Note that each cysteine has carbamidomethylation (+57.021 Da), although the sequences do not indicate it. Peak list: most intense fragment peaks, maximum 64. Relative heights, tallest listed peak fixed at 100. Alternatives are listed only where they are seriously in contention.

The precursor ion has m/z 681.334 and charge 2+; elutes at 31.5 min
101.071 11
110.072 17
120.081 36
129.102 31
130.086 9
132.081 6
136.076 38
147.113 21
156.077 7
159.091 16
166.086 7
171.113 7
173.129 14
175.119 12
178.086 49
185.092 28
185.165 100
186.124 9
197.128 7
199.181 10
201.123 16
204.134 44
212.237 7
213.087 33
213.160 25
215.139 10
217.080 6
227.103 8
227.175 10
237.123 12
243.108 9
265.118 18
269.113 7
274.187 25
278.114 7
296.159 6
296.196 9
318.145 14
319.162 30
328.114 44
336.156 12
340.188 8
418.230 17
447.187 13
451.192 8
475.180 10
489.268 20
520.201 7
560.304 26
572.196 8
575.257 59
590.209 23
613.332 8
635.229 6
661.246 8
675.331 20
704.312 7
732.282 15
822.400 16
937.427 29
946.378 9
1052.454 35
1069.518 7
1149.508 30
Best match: VIPDDFDAAVN[Deamidated]GK (firm, 99%)
Formula: C60H92N14O22; Explained intensity: 60%; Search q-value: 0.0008; Protein: Eukaryotic translation initiation factor 2 subunit beta (SUI3, P09064); Position in protein: 24-36; Organism: Saccharomyces cerevisiae; Precursor neutral mass: 1360.653 Da; Residues the ladder does not order: V1-I2
Assignments: y1 (147.113); y2 (204.134); y3 (319.162); y4 (418.230); y5 (489.268); y6 (560.304); y7 (675.331); y8 (822.400); y9 (937.427); y10 (1052.454); y11 (1149.508); y11²⁺ (575.257); b2 (213.160); y1-H2O (129.102); y1-NH3 (130.086); y2-H2O (186.124); a2 (185.165); internal AV (171.113); internal PD-CO (185.092); internal PD (213.087); internal PDD (328.114); internal PDDF (475.180); internal PDDFD (590.209); internal PDDFDA (661.246); immonium F (120.081)

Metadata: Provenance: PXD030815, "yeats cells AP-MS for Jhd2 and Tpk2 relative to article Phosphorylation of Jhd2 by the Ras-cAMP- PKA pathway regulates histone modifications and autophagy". This one is from Saccharomyces cerevisiae. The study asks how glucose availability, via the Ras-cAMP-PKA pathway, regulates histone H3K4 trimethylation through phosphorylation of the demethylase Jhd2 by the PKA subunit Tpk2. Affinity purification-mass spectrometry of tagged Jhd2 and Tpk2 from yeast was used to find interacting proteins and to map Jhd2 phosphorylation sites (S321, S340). Digestion of the proteins employed trypsin. Acquisition details: instrument Q Exactive HF, fragmentation HCD.